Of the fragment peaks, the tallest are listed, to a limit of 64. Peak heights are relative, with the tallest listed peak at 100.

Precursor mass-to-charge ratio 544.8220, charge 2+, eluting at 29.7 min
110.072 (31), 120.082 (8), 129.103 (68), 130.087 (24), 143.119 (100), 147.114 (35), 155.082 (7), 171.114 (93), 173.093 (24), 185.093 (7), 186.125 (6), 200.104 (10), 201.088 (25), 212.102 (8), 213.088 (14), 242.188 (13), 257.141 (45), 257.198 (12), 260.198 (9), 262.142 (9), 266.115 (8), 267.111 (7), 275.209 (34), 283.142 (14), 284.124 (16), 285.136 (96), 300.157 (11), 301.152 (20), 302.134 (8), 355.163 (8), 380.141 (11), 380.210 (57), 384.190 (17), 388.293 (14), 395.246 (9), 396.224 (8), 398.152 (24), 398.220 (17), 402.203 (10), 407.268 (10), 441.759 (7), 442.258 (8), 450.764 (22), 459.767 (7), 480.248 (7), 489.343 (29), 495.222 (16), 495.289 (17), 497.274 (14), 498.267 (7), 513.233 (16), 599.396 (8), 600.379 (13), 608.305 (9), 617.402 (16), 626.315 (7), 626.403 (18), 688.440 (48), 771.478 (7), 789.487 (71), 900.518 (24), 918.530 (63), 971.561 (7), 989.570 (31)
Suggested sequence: VAETAQTIKK 99%
Mods: none
Calculated monoisotopic mass: 1087.6237 Da
Precursor error: +5.3 ppm
Protein match: Synapse-associated protein 1 (SYAP1, Q96A49)
Location: 76-85
Ions assigned: 147.114 -> y1; 275.209 -> y2; 388.293 -> y3; 489.343 -> y4; 617.402 -> y5; 688.440 -> y6; 789.487 -> y7; 395.246 -> y7++; 918.530 -> y8; 459.767 -> y8++; 989.570 -> y9; 495.289 -> y9++; 171.114 -> b2; 300.157 -> b3; 129.103 -> y1-H2O; 130.087 -> y1-NH3; 257.198 -> y2-H2O; 599.396 -> y5-H2O; 600.379 -> y5-NH3; 771.478 -> y7-H2O; 900.518 -> y8-H2O; 450.764 -> y8-H2O++; 971.561 -> y9-H2O; 143.119 -> a2; 155.082 -> internal-TA-H2O; 173.093 -> internal-TA; 200.104 -> internal-AQ; 201.088 -> internal-AE; 242.188 -> internal-IK; 283.142 -> internal-TAQ-H2O; 284.124 -> internal-AET-H2O; 301.152 -> internal-TAQ; 302.134 -> internal-AET; 402.203 -> internal-TAQT

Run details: Sample origin: Homo sapiens. The peptide ions were fragmented by HCD.